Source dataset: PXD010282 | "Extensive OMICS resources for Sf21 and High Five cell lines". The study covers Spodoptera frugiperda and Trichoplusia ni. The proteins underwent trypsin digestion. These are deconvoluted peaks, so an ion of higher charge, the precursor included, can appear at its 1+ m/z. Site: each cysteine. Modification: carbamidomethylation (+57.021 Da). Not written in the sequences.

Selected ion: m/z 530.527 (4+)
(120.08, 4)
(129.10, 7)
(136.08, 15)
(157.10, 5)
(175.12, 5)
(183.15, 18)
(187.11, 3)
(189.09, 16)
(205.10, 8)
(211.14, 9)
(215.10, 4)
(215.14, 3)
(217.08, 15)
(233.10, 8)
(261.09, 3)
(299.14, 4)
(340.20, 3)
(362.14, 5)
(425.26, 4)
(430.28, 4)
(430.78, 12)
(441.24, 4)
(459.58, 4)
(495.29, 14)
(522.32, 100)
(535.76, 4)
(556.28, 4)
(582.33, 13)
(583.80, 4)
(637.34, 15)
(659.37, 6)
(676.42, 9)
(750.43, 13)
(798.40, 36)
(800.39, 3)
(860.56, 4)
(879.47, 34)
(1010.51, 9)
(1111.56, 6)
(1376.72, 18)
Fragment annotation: [(175.12, "y1 +R"), (425.26, "y3 +HL"), (522.32, "y4 +P"), (637.34, "y5 +D"), (750.43, "y6 +I"), (879.47, "y7 +E"), (1010.51, "y8 +M"), (1111.56, "y9 +T"), (556.28, "y9²⁺"), (441.24, "y11³⁺ +PL"), (217.08, "b2 +SE"), (798.40, "b8"), (189.09, "a2"), (183.15, "int. PL-CO"), (205.10, "int. TM-CO"), (211.14, "int. PL"), (215.14, "int. LT"), (233.10, "int. TM"), (261.09, "int. ME"), (362.14, "int. TME"), (495.29, "int. PKPTA")]
Best candidate: SESPKPTAPLTMEIDPHLR
How sure: 99%
Backbone bonds with an ion: 10 of 18
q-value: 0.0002
Source protein: Serrate RNA effector molecule homolog (LOC113496972, A0A7E5VVN6)
Location: 311-329
Protein's organism: Trichoplusia ni
Precursor neutral mass: 2118.079 Da
Residues whose order the peaks leave open: S1-E2, S3-A8, P9-L10, H17-L18